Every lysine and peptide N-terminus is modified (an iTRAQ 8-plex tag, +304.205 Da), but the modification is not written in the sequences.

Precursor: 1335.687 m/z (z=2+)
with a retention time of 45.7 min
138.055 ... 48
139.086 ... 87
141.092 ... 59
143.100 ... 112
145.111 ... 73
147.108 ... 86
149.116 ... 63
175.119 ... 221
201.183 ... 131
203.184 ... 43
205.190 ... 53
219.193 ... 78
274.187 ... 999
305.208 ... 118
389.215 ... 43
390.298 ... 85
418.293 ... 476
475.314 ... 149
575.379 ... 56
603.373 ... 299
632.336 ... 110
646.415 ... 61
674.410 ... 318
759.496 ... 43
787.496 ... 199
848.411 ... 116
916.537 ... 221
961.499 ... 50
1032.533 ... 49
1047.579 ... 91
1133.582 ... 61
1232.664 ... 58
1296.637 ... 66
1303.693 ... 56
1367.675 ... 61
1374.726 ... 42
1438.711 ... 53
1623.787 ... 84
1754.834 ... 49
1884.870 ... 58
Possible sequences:
- LGQAIEMGQAAYTAISEATADVR (99%)
Formula: C107[13C]7H188N31[15N]O39S | Species: Acanthochromis polyacanthus | Order not fixed by the main ion series: G8-Q9, S16-E17, A18-A20
Fragment annotation: 175.12 is y1+; 274.19 is y2+; 389.22 is y3+; 390.30 is a1+; 418.29 is b1+; 475.31 is b2+; 575.38 is a3+; 603.37 is b3+; 632.34 is y6+; 646.42 is a4+; 674.41 is b4+; 759.50 is a5+; 787.50 is b5+; 848.41 is y8+; 916.54 is b6+; 961.50 is y9+; 1032.53 is y10+; 1047.58 is b7+; 1133.58 is y11+; 1232.66 is b9+; 1296.64 is y12+; 1303.69 is b10+; 1367.68 is y13+; 1374.73 is b11+; 1438.71 is y14+; 1623.79 is y16+; 1754.83 is y17+

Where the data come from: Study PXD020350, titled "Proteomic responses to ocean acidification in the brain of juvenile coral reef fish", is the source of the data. Species: Acanthochromis polyacanthus. Whole brain proteins from AllPrep flow-through, acetone precipitated, urea lysis, trypsin digestion, Sep-Pak desalting, iTRAQ 8-plex labelling of pooled samples, SCX fractionation into 15 fractions, nanoLC-MS/MS on Q Exactive HF, positive mode, top-10 HCD, three technical replicates. Recorded for this sample: material: whole brain; time: juvenile, 5 weeks old; extract: protein, tryptic peptides, SCX fractionated; mixed channels: control and elevated CO2 (short-term, long-term, inter-generational) for sensitive and tolerant parental phenotypes. The peptides result from digestion with trypsin. Instrument of acquisition: Q Exactive HF.